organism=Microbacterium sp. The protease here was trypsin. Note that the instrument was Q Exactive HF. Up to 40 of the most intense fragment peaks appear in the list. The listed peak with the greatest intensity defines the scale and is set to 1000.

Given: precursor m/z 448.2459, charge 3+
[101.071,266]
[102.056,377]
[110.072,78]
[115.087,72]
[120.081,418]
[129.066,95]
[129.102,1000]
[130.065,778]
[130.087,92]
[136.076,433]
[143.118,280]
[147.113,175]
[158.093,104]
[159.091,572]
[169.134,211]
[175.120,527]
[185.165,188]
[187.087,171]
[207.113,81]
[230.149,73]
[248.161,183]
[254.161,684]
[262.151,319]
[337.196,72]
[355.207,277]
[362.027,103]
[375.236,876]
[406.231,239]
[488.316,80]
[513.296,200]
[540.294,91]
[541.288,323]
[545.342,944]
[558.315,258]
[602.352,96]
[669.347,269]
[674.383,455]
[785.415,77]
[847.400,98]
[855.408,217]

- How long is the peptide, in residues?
  It has 11 residues.

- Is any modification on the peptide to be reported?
  No, nothing to report.

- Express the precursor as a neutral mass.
  1341.716 Da, found by subtracting 1.00728 from the m/z and multiplying the difference by 3.

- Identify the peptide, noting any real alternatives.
  RPTWQEGILSR - confident, 99%

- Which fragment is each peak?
  imm(Q) (101.071), imm(E) (102.056), y1-NH3+ (158.093), imm(W) (159.091), y1+ (175.120), b2+ (254.161), y2+ (262.151), b3-H2O+ (337.196), b3+ (355.207), y3+ (375.236), y4+ (488.316), a4+ (513.296), b4+ (541.288), y5+ (545.342), b5+ (669.347), y6+ (674.383), y7-NH3+ (785.415), b7+ (855.408)

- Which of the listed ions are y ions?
  y1, y2, y3, y4, y5 and y6.